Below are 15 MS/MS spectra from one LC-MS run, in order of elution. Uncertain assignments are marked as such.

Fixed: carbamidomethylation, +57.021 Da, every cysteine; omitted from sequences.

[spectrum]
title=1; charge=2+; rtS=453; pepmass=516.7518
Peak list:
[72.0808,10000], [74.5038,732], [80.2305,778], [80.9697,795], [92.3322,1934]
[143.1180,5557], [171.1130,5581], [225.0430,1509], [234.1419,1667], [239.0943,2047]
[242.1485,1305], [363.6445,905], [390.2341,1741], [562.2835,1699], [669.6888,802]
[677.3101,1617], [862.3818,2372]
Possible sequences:
#1 VAANDGDGVSK (prob. 99%)
Mods: none
Molecular formula: C41H69N13O18
Calculated mass: 1031.4884 Da
Cleavages seen: 6 of 10
Measured neutral mass: 1031.489 Da
What each peak is:
y2 234.1419
y4 390.2341
y6 562.2835
y7 677.3101
y9 862.3818
b2 171.1130
b3 242.1485
a2 143.1180
imm. V 72.0808

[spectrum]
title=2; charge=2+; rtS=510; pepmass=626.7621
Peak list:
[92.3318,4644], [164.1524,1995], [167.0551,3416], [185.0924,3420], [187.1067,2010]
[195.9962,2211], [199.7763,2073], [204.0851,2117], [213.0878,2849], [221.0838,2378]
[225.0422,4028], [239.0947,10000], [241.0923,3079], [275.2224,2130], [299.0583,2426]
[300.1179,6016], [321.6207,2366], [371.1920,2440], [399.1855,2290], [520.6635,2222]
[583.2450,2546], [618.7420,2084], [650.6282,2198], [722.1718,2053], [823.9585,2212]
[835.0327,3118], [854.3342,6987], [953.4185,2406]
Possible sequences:
#1 SPDVSDDSESSK (prob. 90%)
Mods: none
Molecular formula: C48H77N13O26
Calculated mass: 1251.5103 Da
Cleavages seen: 4 of 11
Measured neutral mass: 1251.510 Da
What each peak is:
y8 854.3342
y11^2+ 583.2450
b2 185.0924
b3 300.1179
b4 399.1855
a4 371.1920

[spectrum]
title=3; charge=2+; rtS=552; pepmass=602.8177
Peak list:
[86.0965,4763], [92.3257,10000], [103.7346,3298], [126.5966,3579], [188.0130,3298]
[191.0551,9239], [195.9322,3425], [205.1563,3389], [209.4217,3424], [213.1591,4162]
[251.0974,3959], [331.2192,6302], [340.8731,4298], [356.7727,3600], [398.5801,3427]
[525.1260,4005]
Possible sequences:
#1 VIVGSSTDDRR (prob. 60%)
Measured neutral mass: 1203.621 Da
What each peak is:
y2 331.2192
b2 213.1591
imm. L/I 86.0965

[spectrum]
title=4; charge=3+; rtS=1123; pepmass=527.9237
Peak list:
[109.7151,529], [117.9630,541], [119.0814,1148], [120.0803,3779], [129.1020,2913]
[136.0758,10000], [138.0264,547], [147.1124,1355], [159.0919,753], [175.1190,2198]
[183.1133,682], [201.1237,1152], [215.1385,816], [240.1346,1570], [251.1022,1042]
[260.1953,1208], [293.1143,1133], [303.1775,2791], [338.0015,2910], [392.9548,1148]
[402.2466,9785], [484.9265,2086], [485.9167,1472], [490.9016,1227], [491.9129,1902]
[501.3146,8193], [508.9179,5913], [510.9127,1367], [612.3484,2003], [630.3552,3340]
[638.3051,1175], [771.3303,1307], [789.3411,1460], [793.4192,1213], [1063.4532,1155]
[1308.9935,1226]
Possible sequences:
#1 EKWETDYEVVQR (prob. 99%)
Mods: none
Molecular formula: C70H104N18O24
Calculated mass: 1580.7471 Da
Cleavages seen: 6 of 11
Measured neutral mass: 1580.749 Da
What each peak is:
y1 175.1190
y2 303.1775
y3 402.2466
y4 501.3146
y5 630.3552
y6 793.4192
b6 789.3411
y5-18 612.3484
b2-18 240.1346
b6-18 771.3303
int. YE 293.1143
imm. Y 136.0758
imm. W 159.0919

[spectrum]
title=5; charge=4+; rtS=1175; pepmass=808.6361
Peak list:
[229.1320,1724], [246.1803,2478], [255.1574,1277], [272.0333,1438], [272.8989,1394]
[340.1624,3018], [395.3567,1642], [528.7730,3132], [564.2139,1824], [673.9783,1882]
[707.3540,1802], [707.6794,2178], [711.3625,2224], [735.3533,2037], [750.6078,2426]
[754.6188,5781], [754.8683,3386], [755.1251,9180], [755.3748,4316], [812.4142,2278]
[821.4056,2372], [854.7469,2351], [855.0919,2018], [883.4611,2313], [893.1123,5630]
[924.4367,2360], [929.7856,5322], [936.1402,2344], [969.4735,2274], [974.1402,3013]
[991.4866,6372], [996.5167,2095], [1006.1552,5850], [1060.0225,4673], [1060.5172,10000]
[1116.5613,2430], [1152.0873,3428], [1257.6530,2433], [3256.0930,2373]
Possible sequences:
#1 TDPNQNTGTAIHGCTIRPADDLATSNYTVK (prob. 90%)
Mods: only the fixed ones
Molecular formula: C134H215N41O50S
Calculated mass: 3230.5262 Da
Cleavages seen: 11 of 29
Measured neutral mass: 3230.515 Da
What each peak is:
y2 246.1803
y6 711.3625
y7 812.4142
y8 883.4611
y9 996.5167
y18^2+ 991.4866
y19^2+ 1060.0225
y20^2+ 1116.5613
y21^2+ 1152.0873
y24^3+ 854.7469
y28^4+ 754.6188
int. PNQ 340.1624
y28^4+ isotope 754.8683
y28^4+ 2nd isotope 755.1251
y28^4+ 3rd isotope 755.3748
y19^2+ isotope 1060.5172

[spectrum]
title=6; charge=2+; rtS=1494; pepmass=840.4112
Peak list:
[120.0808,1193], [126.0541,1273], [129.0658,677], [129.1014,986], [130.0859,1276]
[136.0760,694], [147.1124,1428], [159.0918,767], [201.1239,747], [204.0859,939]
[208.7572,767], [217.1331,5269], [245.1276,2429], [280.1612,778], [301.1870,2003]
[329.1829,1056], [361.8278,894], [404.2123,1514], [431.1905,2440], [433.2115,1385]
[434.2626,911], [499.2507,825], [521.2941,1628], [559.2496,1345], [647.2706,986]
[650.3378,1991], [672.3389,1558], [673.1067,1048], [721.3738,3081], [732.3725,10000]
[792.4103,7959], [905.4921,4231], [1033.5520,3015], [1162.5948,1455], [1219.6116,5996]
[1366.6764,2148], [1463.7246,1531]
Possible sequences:
#1 TDPFGEQIAAESSSLK (prob. 99%)
Mods: none
Molecular formula: C72H114N18O28
Calculated mass: 1678.8050 Da
Cleavages seen: 12 of 15
Measured neutral mass: 1678.808 Da
What each peak is:
y1 147.1124
y4 434.2626
y5 521.2941
y6 650.3378
y7 721.3738
y8 792.4103
y9 905.4921
y10 1033.5520
y11 1162.5948
y12 1219.6116
y13 1366.6764
y14 1463.7246
y14^2+ 732.3725
b6 647.2706
y1-18 129.1014
y1-17 130.0859
int. SL 201.1239
int. PF-28 217.1331
int. PF 245.1276
int. PFGE 431.1905
int. PFGEQ 559.2496
int. PFGEQI 672.3389
imm. F 120.0808

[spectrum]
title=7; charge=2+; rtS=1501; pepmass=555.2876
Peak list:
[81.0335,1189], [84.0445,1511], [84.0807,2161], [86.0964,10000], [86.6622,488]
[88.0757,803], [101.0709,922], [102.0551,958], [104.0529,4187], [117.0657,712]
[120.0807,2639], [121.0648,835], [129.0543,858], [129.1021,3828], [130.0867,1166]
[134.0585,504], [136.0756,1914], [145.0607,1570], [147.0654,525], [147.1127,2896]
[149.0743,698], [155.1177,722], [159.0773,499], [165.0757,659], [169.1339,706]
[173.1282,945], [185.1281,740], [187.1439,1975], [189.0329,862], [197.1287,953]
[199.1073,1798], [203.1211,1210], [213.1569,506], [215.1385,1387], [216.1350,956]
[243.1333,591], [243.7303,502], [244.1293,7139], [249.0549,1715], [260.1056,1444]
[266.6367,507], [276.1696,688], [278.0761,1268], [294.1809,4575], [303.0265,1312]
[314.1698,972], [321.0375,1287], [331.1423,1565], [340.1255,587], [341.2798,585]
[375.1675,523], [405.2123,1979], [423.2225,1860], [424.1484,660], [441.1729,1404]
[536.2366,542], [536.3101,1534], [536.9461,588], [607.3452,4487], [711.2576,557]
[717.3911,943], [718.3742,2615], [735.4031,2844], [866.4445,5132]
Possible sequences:
#1 SGVMQALEFK (prob. 99%)
Mods: none
Molecular formula: C49H80N12O15S
Calculated mass: 1108.5587 Da
Cleavages seen: 8 of 9
Measured neutral mass: 1108.561 Da
What each peak is:
y1 147.1127
y2 294.1809
y3 423.2225
y4 536.3101
y5 607.3452
y6 735.4031
y7 866.4445
b2 145.0607
b3 244.1293
b4 375.1675
y1-18 129.1021
y1-17 130.0867
y2-18 276.1696
y3-18 405.2123
y6-18 717.3911
y6-17 718.3742
a2 117.0657
a3 216.1350
int. AL 185.1281
int. LE-28 215.1385
int. LE 243.1333
int. MQ 260.1056
int. ALE 314.1698
int. MQA 331.1423
imm. E-18 84.0445
imm. K-17 84.0807
imm. L/I 86.0964
imm. Q 101.0709
imm. E 102.0551
imm. M 104.0529
imm. F 120.0807

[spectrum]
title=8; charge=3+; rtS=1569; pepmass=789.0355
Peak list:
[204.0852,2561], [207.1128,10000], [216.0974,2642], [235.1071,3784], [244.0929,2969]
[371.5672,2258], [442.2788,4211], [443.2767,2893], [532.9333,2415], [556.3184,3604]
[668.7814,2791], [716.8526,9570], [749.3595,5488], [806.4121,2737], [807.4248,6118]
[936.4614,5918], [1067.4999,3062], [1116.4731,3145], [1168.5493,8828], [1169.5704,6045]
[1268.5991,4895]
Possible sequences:
#1 AYDQNYLTEVTMENHNPLGR (prob. 90%)
Mods: none
Molecular formula: C101H153N29O35S
Calculated mass: 2364.0805 Da
Cleavages seen: 8 of 19
Measured neutral mass: 2364.085 Da
What each peak is:
y4 442.2788
y5 556.3184
y7 807.4248
y8 936.4614
y9 1067.4999
y10 1168.5493
y13^2+ 749.3595
b2 235.1071
a2 207.1128
int. DQ-28 216.0974
int. DQ 244.0929

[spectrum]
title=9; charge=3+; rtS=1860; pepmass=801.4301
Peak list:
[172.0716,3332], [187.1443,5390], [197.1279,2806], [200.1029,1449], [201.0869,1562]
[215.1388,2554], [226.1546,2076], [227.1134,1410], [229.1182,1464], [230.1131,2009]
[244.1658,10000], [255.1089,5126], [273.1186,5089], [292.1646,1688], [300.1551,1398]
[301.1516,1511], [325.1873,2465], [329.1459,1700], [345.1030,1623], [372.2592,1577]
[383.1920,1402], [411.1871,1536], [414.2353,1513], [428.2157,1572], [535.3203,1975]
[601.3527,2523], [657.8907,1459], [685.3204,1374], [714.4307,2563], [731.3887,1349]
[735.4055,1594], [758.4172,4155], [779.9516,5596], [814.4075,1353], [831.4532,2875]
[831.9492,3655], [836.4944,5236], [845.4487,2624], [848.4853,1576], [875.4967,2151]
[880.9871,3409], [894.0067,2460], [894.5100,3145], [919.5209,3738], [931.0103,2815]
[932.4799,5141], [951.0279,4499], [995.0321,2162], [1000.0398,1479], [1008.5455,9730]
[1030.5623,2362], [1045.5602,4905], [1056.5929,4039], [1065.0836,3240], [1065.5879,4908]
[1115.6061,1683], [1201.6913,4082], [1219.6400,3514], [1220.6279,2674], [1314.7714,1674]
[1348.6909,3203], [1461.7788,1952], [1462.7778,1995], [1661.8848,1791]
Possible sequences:
#1 LTQAEVVSLLEYHALAEYKPK (prob. 90%)
Mods: none
Molecular formula: C111H176N26O33
Calculated mass: 2401.2893 Da
Cleavages seen: 15 of 20
Measured neutral mass: 2401.268 Da
What each peak is:
y2 244.1658
y3 372.2592
y4 535.3203
y6 735.4055
y7 848.4853
y8 919.5209
y9 1056.5929
y10 1219.6400
y11 1348.6909
y12 1461.7788
y12^2+ 731.3887
y14 1661.8848
y14^2+ 831.4532
y15^2+ 880.9871
y17^2+ 995.0321
y18^2+ 1030.5623
b2 215.1388
b4 414.2353
y2-18 226.1546
b2-18 197.1279
b3-18 325.1873
a2 187.1443
int. AEV 300.1551
int. TQA 301.1516
int. QAE 329.1459
int. QAEV 428.2157
y14^2+ isotope 831.9492
y12 isotope 1462.7778

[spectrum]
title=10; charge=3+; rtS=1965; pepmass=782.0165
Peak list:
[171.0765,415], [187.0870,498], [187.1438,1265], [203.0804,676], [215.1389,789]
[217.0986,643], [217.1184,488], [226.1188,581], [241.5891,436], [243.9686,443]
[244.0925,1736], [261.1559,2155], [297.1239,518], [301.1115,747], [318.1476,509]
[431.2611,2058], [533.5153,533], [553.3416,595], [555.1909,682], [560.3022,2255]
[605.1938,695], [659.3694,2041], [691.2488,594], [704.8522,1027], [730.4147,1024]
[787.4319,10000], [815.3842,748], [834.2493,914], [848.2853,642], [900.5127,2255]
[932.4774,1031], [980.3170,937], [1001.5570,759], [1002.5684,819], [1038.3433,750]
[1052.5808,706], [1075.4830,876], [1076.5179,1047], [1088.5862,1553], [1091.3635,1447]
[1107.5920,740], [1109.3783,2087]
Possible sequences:
#1 DQGSCGSCWAFSTIGAVEGINK (prob. 99%)
Mods: only the fixed ones
Molecular formula: C98H150N28O35S2
Calculated mass: 2343.0260 Da
Cleavages seen: 14 of 21
Measured neutral mass: 2343.028 Da
What each peak is:
y2 261.1559
y4 431.2611
y5 560.3022
y6 659.3694
y7 730.4147
y8 787.4319
y9 900.5127
y10 1001.5570
y11 1088.5862
b2 244.0925
b3 301.1115
b6 605.1938
b9 1038.3433
b10 1109.3783
b8-18 834.2493
b10-18 1091.3635
int. TI-28 187.1438
int. TI 215.1389
y10 isotope 1002.5684

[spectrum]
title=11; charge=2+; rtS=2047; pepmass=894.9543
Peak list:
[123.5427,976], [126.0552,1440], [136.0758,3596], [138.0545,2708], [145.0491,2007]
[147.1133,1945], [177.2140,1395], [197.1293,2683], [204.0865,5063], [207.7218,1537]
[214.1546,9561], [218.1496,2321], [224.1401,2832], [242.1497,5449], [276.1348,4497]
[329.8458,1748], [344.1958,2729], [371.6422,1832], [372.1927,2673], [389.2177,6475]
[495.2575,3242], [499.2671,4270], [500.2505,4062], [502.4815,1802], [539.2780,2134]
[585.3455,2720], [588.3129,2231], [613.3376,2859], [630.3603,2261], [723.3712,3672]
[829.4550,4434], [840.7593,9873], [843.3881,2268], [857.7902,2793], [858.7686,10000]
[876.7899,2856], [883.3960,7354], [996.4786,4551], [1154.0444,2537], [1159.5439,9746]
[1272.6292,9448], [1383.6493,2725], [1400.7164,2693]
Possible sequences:
#1 QLFQIYICLDNYAK (prob. 99%)
Mods: only the fixed ones
Molecular formula: C83H125N19O23S
Calculated mass: 1787.8916 Da
Cleavages seen: 10 of 13
Measured neutral mass: 1787.894 Da
What each peak is:
y1 147.1133
y2 218.1496
y4 495.2575
y6 723.3712
y7 883.3960
y8 996.4786
y9 1159.5439
y10 1272.6292
b2 242.1497
b3 389.2177
b5 630.3603
y11-17 1383.6493
b2-18 224.1401
b3-17 372.1927
b4-18 499.2671
b4-17 500.2505
b5-17 613.3376
a2 214.1546
int. FQ 276.1348
imm. Y 136.0758

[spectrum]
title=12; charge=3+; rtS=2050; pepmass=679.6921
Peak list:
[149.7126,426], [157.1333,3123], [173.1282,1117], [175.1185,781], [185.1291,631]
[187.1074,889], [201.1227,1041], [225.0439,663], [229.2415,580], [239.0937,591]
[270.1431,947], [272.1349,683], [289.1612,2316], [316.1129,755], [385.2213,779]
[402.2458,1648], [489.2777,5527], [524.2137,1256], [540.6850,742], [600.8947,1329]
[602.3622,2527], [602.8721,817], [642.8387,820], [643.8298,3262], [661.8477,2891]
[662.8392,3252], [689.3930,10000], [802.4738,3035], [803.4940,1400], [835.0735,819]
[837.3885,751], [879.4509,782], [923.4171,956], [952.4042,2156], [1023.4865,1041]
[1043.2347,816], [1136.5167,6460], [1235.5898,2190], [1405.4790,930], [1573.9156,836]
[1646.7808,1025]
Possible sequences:
#1 AIDEAIHDGVDVLSISLGGR (prob. 45%)
#2 AIDEAIHDGVDVLSLSLGGR (prob. 45%)
The I/L forms fit the peaks equally well.
Measured neutral mass: 2036.054 Da
What each peak is for the leading candidate:
y1 175.1185
y3 289.1612
y4 402.2458
y5 489.2777
y6 602.3622
y7 689.3930
y8 802.4738
b2 185.1291
b11 1136.5167
b12 1235.5898
y3-17 272.1349
y4-17 385.2213
a2 157.1333
int. LS-28 173.1282
int. LS 201.1227
int. DEA 316.1129

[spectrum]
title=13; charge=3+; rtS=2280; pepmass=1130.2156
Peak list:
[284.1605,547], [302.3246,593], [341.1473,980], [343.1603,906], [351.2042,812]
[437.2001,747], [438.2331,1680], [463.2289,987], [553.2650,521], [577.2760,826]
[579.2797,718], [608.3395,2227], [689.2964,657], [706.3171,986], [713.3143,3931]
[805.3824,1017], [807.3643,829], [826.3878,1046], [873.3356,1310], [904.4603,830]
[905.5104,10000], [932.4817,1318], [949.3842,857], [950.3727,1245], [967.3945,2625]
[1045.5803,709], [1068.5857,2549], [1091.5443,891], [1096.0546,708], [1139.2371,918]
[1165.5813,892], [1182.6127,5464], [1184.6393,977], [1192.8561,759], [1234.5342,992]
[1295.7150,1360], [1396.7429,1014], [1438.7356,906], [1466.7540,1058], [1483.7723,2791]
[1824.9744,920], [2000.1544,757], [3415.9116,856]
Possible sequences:
#1 AFPENFTCPADSNLDLISTINYPSIGISGFK (prob. 90%)
Mods: only the fixed ones
Molecular formula: C153H230N36O49S
Calculated mass: 3387.6333 Da
Cleavages seen: 11 of 30
Measured neutral mass: 3387.625 Da
What each peak is:
y3 351.2042
y4 438.2331
y6 608.3395
y9 905.5104
y11 1182.6127
y13 1396.7429
y14 1483.7723
y17 1824.9744
b6 706.3171
b7 807.3643
b8 967.3945
y11-17 1165.5813
y14-17 1466.7540
b6-17 689.2964
b8-18 949.3842
b8-17 950.3727
int. PEN 341.1473
int. NLD 343.1603

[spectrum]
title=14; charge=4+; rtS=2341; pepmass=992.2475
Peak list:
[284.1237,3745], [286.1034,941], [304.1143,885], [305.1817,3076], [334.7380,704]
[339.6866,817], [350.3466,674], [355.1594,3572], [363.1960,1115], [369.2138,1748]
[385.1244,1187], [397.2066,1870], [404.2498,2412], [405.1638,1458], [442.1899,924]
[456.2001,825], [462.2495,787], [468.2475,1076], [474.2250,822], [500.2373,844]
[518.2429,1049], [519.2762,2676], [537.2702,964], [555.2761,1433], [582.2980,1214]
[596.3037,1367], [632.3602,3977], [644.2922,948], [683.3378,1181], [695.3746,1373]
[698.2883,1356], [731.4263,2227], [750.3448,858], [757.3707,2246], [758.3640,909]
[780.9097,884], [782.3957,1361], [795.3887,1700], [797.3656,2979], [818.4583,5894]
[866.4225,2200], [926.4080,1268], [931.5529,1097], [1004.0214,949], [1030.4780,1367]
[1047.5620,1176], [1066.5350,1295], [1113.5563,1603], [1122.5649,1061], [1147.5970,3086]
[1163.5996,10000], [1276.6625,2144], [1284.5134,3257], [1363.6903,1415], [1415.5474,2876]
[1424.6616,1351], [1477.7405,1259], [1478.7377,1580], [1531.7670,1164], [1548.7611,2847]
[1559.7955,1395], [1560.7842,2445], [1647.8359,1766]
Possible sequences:
#1 TSDTLGSIADSVYGGLVSPEQIQVANSETDLSVLDVGTK (prob. 90%)
Mods: none
Molecular formula: C169H277N43O66
Calculated mass: 3964.9641 Da
Cleavages seen: 17 of 38
Measured neutral mass: 3964.961 Da
What each peak is:
y3 305.1817
y4 404.2498
y5 519.2762
y6 632.3602
y7 731.4263
y8 818.4583
y9 931.5529
y12 1276.6625
y13 1363.6903
y14 1477.7405
y15 1548.7611
y16 1647.8359
y30^2+ 1560.7842
b3 304.1143
b4 405.1638
b5 518.2429
b15 1424.6616
y15-17 1531.7670
y21-17^2+ 1113.5563
b3-18 286.1034
b5-18 500.2373
b7-18 644.2922
b8-18 757.3707
b11-18 1030.4780
int. PEQ 355.1594
int. SPEQ 442.1899
int. PEQI 468.2475
int. PEQIQ 596.3037
int. PEQIQV 695.3746
y14 isotope 1478.7377

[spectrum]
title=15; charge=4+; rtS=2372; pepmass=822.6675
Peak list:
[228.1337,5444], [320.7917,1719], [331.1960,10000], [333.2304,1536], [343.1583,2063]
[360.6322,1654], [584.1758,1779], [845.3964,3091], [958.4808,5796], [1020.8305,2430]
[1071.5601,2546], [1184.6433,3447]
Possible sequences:
#1 NLDFLEM(ox)WRPFLQPYHLIIVQDGDPSK (prob. 90%)
Mods: oxidation on M7
Molecular formula: C153H227N37O42S
Calculated mass: 3286.6485 Da
Cleavages seen: 7 of 26
Measured neutral mass: 3286.641 Da
What each peak is:
y3 331.1960
y8 845.3964
y9 958.4808
y10 1071.5601
y11 1184.6433
y25^3+ 1020.8305
b2 228.1337
b3 343.1583

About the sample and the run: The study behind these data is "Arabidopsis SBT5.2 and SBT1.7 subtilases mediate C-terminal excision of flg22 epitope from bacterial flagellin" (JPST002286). Apoplastic fluid or o-chlorophenol-extracted culture medium proteins (or gel pieces) reduced with TCEP, alkylated, Lys-C/trypsin digested, C18 desalted; flagellin digests extracted without trypsin. Nano-LC C18, Q Exactive DDA, HCD top10. Sample conditions: organism: Arabidopsis thaliana; strain: Columbia; material: native 2D gel piece of submerged culture medium; genotype: wild type; medium: B5 liquid medium with 1% sucrose; extract: in-gel Lys-C/trypsin digest; in-gel activity: highest active spot. Protease for the digest: trypsin. Precursors were fragmented using HCD; instrument: Q Exactive.